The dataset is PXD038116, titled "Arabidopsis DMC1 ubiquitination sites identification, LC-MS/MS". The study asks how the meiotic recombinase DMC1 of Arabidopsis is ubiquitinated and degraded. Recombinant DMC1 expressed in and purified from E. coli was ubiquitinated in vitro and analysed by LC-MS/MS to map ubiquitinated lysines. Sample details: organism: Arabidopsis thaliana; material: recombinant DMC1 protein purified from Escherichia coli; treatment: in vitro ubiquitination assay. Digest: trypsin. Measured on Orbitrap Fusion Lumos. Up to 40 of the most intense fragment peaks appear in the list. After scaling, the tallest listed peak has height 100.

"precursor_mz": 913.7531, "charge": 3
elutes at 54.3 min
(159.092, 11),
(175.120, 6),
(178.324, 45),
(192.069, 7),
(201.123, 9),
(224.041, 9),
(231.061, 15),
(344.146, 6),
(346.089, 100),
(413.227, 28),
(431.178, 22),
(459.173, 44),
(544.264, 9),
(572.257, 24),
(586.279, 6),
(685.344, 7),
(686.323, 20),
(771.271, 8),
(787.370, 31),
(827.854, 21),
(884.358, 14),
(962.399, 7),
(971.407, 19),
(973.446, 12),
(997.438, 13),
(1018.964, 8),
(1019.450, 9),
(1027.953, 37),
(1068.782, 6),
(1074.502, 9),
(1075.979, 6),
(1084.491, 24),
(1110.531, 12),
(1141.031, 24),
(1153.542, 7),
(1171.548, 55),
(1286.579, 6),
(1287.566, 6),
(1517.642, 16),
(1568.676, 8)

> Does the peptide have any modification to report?
Yes. The peptide carries the following: propionamide on C13.

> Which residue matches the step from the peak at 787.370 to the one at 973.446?
Gap: 186.076 | Match: tryptophan (W) | Residue mass: 186.079

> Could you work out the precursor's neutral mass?
The m/z less the proton mass (1.00728), all multiplied by 3, is 2738.237 Da.

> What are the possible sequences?
DDDILILTADHGC[Propionamide]DPTWTGTDHTR
ID confidence: firm
Next best: nothing close

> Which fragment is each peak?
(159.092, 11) Imm-W,
(175.120, 6) y1+,
(178.324, 45) none,
(192.069, 7) none,
(201.123, 9) none,
(224.041, 9) none,
(231.061, 15) b2+,
(344.146, 6) internal DDI,
(346.089, 100) b3+,
(413.227, 28) y3+,
(431.178, 22) a4+,
(459.173, 44) b4+,
(544.264, 9) a5+,
(572.257, 24) b5+,
(586.279, 6) y10++,
(685.344, 7) b6+,
(686.323, 20) y6+,
(771.271, 8) none,
(787.370, 31) y7+,
(827.854, 21) y14++,
(884.358, 14) none,
(962.399, 7) y17-H2O++,
(971.407, 19) y17++,
(973.446, 12) y8+,
(997.438, 13) none,
(1018.964, 8) none,
(1019.450, 9) y18-NH3++,
(1027.953, 37) y18++,
(1068.782, 6) none,
(1074.502, 9) y9+,
(1075.979, 6) y19-NH3++,
(1084.491, 24) y19++,
(1110.531, 12) none,
(1141.031, 24) y20++,
(1153.542, 7) y10-H2O+,
(1171.548, 55) y10+,
(1286.579, 6) y11+,
(1287.566, 6) none,
(1517.642, 16) y13+,
(1568.676, 8) b14+

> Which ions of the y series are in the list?
y1, y3, y6, y7, y8, y9, y10, y11, y13, y14, y17, y18, y19 and y20.

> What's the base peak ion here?
The ion at m/z 346.089 is b3+, corresponding to the first 3 residues (DDD), charge 1+.